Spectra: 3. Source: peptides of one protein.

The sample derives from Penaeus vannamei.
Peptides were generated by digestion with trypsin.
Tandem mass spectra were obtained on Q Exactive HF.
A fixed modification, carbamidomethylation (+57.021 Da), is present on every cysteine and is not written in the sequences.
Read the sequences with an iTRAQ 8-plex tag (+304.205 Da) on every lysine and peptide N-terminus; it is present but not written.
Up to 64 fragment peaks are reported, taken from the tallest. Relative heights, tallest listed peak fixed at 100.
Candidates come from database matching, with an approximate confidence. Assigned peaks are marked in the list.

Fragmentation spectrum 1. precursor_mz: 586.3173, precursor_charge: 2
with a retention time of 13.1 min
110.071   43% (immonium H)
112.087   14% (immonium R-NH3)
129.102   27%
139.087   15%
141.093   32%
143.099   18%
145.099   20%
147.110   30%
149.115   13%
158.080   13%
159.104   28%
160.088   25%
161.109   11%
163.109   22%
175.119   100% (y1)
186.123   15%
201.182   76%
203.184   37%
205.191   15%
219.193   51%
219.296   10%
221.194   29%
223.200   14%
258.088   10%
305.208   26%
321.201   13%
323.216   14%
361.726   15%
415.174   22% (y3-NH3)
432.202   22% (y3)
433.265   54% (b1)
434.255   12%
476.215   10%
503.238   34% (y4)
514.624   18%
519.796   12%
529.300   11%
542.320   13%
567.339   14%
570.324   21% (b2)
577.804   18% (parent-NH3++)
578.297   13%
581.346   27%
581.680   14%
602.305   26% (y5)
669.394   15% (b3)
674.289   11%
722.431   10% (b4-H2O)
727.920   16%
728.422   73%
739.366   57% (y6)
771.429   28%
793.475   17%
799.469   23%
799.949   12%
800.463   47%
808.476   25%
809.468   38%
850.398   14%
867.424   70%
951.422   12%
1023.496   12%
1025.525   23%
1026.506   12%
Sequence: QHVAPCR
Match confidence: fairly confident, 95%

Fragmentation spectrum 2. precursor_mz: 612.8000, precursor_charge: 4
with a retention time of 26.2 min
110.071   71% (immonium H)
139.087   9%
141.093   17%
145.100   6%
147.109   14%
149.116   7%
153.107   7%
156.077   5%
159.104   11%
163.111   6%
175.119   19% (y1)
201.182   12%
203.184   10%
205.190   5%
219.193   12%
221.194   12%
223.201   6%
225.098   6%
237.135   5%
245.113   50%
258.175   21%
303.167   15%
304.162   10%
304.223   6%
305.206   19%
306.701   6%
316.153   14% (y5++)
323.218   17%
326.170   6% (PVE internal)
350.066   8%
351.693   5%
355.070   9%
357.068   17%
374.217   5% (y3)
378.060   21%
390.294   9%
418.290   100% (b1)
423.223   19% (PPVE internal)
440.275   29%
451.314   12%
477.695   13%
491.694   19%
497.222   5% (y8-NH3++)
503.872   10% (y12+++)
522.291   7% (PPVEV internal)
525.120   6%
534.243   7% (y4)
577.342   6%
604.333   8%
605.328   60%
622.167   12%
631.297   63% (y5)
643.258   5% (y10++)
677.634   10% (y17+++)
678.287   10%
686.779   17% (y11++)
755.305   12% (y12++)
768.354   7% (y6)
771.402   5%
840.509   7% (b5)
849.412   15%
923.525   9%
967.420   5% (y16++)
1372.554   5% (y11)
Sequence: LPPVEVHSCDQNHPCQAR
Match confidence: confident, 99%

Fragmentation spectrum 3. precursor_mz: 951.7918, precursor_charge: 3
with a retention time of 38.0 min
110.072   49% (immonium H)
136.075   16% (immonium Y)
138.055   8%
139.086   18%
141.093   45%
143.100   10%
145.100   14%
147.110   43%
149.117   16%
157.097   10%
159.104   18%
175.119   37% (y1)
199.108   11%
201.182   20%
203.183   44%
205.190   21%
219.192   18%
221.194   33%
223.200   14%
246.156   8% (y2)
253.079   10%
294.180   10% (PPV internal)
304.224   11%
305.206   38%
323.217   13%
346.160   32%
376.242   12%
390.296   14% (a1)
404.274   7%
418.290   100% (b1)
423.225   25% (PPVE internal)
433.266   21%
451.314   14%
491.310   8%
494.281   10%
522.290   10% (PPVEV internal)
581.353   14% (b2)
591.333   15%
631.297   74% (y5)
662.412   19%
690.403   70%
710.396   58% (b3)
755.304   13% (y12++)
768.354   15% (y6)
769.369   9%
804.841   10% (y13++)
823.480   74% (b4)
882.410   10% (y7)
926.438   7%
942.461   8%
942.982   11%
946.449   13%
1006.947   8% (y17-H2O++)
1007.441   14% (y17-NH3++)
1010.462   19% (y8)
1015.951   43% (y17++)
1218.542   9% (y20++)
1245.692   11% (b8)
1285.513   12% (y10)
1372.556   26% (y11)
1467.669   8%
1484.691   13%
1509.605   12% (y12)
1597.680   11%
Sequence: LYELPPVEVHSCDQNHPCQAR
Match confidence: confident, 99%

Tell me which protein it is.
Uncharacterized protein (C7M84_005657, A0A423TH11).

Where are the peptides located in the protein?
QHVAPCR (17-23), LYELPPVEVHSCDQNHPCQAR (37-57), LPPVEVHSCDQNHPCQAR (40-57).

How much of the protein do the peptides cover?
28 of 139 residues, which is 20%.